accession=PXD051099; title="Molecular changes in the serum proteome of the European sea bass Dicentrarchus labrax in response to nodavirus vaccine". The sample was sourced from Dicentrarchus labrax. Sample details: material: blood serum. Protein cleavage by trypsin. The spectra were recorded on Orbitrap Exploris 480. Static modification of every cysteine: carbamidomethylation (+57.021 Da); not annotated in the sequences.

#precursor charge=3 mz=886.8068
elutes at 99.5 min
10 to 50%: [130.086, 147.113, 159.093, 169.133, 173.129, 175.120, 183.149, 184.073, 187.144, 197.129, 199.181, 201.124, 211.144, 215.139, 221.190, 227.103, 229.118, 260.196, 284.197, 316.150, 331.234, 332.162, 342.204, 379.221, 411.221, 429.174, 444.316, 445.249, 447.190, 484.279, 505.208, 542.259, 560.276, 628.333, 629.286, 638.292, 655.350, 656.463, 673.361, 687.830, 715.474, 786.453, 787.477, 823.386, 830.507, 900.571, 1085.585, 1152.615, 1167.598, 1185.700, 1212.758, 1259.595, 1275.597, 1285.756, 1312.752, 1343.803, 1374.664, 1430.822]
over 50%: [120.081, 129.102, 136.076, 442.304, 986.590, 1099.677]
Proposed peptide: TPEEIRDGFTEVVGDLLMTLPVVK - fairly confident
Modifications: none
Elemental formula: C119H196N28O38S
Theoretical neutral mass: 2657.3986 Da
Error: -0.0 ppm
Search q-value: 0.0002
Organism: Dicentrarchus labrax
Measured neutral mass: 2657.399 Da
Residues whose order the peaks leave open: T1-E11, G14-D15, M18-L20
Assignments:
- y1, 147.11
- y3^2+, 173.13
- y4, 442.30
- y7, 787.48
- y8, 900.57
- y11, 1185.70
- b11, 1275.60
- b11^2+, 638.29
- b12, 1374.66
- b12^2+, 687.83
- b15^2+, 823.39
- y1-18, 129.10
- y1-17, 130.09
- b11-18^2+, 629.29
- immonium F, 120.08
Another precursor seems to contribute: IDLSMLIVGDGLTIAIK/2 at m/z 886.52, with b2 229.12, y2 260.20, y3 331.23, b3 342.20, y4 444.32, b5 560.28, b6 673.36, y7 715.47, y10 986.59, y11 1099.68, y12 1212.76, y13 1343.80